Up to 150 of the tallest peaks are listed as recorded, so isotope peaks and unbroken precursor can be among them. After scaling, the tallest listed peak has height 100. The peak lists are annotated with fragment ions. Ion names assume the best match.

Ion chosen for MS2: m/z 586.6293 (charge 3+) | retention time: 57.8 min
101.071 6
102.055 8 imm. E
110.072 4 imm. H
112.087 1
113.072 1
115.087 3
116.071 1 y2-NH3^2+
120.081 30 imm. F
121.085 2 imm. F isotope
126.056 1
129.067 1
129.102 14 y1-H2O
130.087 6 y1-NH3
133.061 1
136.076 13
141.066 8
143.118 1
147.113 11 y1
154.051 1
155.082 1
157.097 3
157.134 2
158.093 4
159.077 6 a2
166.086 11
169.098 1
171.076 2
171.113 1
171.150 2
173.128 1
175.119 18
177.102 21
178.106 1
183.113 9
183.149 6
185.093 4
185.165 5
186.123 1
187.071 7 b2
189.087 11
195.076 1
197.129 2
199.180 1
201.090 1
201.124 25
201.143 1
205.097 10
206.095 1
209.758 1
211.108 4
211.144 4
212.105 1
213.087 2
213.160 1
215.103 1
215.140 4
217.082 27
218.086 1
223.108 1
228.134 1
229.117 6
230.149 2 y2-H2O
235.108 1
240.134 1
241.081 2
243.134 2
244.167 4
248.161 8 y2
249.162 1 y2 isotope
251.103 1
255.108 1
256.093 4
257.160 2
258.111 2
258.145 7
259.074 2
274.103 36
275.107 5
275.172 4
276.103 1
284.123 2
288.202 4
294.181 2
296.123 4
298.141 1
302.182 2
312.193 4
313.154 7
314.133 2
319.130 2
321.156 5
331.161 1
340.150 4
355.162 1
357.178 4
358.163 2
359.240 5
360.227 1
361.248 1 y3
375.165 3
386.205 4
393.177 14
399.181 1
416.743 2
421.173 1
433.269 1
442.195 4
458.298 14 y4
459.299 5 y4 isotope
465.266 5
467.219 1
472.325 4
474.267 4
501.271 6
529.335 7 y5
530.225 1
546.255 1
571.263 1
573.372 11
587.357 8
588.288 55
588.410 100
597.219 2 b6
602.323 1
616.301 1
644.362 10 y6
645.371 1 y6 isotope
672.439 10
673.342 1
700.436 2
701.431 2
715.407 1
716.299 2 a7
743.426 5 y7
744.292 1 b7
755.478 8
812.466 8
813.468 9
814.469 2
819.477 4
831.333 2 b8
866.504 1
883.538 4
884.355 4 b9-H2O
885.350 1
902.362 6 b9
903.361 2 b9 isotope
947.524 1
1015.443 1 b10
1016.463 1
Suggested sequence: ADEGSHFSALVDAPLTK
Probability: 99%
Molecular formula: C77H120N20O27; Monoisotopic mass: 1756.8632 Da; Error: +1.6 ppm; Matched intensity: 20%; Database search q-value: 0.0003; Source protein: Uncharacterized protein (PTTT1_LOCUS676, A0A8J9X0I9); Observed mass: 1756.866 Da

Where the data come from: The sample was taken from Phaeodactylum tricornutum. The study provides a reference proteome of the model diatom Phaeodactylum tricornutum under nitrogen shortage. Cells were grown for 7 days in triplicate flasks in nitrogen-rich (10N10P) or nitrate-free (00N10P) artificial seawater medium, and proteomes were compared by label-free quantitative proteomics. Experimental condition: strain: Pt1 CCMP2561; material: cells; time: 7 days. Cleaved with trypsin. The spectra come from Q Exactive HF, and fragmentation was by HCD.